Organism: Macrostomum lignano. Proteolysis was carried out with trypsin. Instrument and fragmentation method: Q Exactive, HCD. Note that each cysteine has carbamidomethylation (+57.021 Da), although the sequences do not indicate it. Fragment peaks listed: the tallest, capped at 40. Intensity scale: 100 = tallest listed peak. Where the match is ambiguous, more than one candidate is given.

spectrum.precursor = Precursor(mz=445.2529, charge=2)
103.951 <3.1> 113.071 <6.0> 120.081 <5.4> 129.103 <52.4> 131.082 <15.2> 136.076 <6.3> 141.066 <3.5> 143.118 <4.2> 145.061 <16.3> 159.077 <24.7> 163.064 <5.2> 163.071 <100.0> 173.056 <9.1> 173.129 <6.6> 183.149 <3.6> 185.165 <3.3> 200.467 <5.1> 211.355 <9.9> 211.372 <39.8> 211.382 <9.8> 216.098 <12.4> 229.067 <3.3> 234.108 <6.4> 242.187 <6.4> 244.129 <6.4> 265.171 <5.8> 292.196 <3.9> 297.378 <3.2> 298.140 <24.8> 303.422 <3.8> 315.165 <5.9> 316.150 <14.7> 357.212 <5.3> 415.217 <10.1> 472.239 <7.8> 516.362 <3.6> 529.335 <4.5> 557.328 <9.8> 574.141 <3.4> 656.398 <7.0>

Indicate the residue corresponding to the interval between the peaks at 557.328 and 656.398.
That is a gap of 99.070, so it matches valine (V) (residue mass 99.068).

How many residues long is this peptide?
9 residues in total.

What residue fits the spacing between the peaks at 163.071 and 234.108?
They sit 71.037 apart, and that matches alanine (A) (residue mass 71.037).

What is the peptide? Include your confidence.
LKDSLVASG (near certain, 99%)

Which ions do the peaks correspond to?
y(2)-H2O 145.061
y(2) 163.071
y(3)-H2O 216.098
y(3) 234.108
b(2) 242.187
int. DSL-H2O 298.140
y(4)-H2O 315.165
int. DSL 316.150
b(3) 357.212
int. DSLV 415.217
a(5) 529.335
b(5) 557.328
b(6) 656.398

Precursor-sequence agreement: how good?
Compared with the calculated m/z (445.2531), the error amounts to -0.4 ppm.

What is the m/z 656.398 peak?
m/z 656.398 represents b(6), namely the first 6 residues (LKDSLV), charge 1+.

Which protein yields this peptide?
Profilin (BOX15_Mlig021957g1, A0A267E4Y7), residues 130 to 138.

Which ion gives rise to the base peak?
The signal at m/z 163.071 is annotated y(2): the last 2 residues (SG), charge 1+.